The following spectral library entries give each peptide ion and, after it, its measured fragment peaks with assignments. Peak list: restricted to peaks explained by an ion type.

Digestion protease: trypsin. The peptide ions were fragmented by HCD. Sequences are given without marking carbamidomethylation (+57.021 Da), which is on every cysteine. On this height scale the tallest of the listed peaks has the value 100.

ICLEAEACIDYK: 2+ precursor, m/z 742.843
(246.127 68) "a2"
(274.123 100) "b2"
(310.177 20) "y2"
(389.152 18) "int. CID"
(403.165 20) "int. CLE"
(425.207 23) "y3"
(698.324 26) "y5"
(769.356 19) "y6"
(898.402 28) "y7"
(969.437 54) "y8"
(1080.469 20) "y9-18"
(1098.479 60) "y9"
(1211.578 59) "y10"
Confidence in the match: 0.99